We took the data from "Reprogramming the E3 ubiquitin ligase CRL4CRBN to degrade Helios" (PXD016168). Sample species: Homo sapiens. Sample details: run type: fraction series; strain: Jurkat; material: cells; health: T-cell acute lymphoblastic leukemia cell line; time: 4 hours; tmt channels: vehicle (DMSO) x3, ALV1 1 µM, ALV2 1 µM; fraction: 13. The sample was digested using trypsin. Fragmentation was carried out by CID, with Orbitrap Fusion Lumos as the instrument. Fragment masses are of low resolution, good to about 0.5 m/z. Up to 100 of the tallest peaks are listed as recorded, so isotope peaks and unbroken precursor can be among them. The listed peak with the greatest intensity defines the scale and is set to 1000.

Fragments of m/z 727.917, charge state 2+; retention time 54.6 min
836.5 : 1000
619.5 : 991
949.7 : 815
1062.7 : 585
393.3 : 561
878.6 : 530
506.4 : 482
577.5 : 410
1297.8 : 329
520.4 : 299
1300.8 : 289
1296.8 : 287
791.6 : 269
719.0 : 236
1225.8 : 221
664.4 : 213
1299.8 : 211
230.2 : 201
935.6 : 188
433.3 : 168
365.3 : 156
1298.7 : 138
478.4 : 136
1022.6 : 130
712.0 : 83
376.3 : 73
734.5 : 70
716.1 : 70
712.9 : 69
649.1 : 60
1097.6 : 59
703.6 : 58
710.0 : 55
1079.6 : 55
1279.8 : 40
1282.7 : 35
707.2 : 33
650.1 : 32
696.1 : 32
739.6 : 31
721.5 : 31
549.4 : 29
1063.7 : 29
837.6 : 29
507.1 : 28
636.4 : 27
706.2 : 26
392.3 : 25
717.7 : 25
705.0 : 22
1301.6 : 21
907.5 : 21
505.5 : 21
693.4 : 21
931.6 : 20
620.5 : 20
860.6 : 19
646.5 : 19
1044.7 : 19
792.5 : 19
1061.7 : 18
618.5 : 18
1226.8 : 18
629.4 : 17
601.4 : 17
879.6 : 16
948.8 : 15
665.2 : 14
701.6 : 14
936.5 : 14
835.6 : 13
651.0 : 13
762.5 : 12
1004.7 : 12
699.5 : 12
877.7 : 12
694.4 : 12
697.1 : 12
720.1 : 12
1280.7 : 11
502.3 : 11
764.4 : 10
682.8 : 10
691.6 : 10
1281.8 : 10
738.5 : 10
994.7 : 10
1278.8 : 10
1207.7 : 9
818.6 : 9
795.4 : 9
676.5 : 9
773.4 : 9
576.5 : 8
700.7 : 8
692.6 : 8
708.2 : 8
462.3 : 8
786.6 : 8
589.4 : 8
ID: [+229.1629]-YIASGDVSGK[+229.1629]
Confidence: 99%
Elemental formula: C59[13C]8H109N13[15N]2O20; Matched intensity: 72%; Bonds covered: 9 of 9; From protein: WD repeat-containing protein 1 (WDR1, O75083); Location: 72-81; Observed mass: 1453.819 Da; Termini: one end was not made by the enzyme; Residues whose order the peaks leave open: none
Interpreted peaks: b(6)+ at 836.5, y(4)+ at 619.5, y(8)+ at 949.7, y(9)+ at 1062.7, b(1)+ at 393.3, y(7)+ at 878.6, b(2)+ at 506.4, b(3)+ at 577.5, y(3)+ at 520.4, y(6)+ at 791.6, p-H2O++ at 719.0, b(4)+ at 664.4, b(7)+ at 935.6, y(2)+ at 433.3, a(1)+ at 365.3, a(2)+ at 478.4, b(8)+ at 1022.6, y(1)+ at 376.3, y(5)+ at 734.5, b(9)+ at 1079.6, b(5)+ at 721.5, a(3)+ at 549.4, y(9)+ isotope at 1063.7, b(6)+ isotope at 837.6, a(4)+ at 636.4, a(7)+ at 907.5, a(5)+ at 693.4, y(4)+ isotope at 620.5, y(6)+ isotope at 792.5, y(7)+ isotope at 879.6, b(4)+ isotope at 665.2, b(7)+ isotope at 936.5